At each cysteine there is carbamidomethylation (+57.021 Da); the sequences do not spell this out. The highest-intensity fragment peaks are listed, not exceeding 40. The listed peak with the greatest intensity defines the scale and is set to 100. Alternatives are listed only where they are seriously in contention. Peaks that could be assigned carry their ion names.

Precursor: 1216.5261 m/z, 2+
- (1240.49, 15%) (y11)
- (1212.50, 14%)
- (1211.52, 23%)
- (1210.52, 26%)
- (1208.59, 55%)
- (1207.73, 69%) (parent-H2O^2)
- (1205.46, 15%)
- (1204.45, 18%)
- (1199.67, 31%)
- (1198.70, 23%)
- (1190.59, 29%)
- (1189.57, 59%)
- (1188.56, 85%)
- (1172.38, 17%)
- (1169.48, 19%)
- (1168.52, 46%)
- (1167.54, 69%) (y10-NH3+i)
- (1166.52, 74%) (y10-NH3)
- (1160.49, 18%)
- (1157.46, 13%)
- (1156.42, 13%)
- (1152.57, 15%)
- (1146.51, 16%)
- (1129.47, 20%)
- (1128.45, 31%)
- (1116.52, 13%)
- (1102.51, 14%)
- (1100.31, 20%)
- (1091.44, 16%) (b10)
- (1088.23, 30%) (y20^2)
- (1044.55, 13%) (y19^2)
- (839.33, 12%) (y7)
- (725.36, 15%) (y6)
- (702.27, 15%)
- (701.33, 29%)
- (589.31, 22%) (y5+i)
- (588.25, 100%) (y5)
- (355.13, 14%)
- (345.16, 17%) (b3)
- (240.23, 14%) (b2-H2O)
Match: EKSSQESGEETGSQENHPQESK (prob. 90%)
Cleavages seen: 7 of 21 | Residues whose order the peaks leave open: E1-K2, S4-E10, G12-E15, P18-K22

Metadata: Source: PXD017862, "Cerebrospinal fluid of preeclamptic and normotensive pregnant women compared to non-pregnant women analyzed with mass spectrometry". The sample is from Homo sapiens. Sample details: material: cerebrospinal fluid; clinical group: non-pregnant. The protease used was trypsin. Fragmentation was carried out by HCD, with Orbitrap Fusion Lumos as the instrument. Expect fragment mass errors of up to 0.5 m/z.